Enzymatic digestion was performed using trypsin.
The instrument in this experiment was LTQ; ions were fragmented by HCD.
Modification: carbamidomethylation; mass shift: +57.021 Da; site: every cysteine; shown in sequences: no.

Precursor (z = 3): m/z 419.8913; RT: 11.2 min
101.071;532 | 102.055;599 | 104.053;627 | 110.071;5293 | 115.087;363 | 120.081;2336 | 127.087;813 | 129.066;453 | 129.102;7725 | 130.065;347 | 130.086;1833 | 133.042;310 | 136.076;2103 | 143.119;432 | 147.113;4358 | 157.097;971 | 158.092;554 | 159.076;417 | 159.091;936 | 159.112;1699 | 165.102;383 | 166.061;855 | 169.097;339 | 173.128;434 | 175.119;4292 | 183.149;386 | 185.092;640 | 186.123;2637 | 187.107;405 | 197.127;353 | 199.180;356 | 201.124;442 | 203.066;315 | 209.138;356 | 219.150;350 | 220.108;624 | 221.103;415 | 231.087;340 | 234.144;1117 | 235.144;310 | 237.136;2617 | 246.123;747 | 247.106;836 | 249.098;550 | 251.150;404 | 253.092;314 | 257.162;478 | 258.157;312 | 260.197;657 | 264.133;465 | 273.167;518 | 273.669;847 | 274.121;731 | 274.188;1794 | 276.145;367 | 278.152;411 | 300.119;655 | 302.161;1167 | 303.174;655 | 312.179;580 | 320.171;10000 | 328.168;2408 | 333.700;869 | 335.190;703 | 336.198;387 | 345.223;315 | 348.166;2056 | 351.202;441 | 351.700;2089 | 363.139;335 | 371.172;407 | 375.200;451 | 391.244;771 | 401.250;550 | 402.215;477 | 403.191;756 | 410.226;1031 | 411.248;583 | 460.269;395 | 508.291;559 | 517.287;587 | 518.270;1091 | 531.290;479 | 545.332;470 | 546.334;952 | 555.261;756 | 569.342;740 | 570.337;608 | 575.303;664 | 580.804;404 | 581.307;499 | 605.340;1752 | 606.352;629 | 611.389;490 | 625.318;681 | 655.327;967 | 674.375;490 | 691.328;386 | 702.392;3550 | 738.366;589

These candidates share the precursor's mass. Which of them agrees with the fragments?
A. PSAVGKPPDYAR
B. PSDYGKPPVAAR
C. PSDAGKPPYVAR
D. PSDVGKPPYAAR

C fits best.

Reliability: 0.95
Labelled peaks: 136.076 imm. Y | 157.097 a2 | 158.092 y1-17 | 175.119 y1 | 185.092 b2 | 300.119 b3 | 303.174 y5(2+) | 345.223 y3 | 351.700 y6(2+) | 508.291 y4 | 580.804 y11(2+) | 581.307 y11(2+) M+1 | 605.340 y5 | 702.392 y6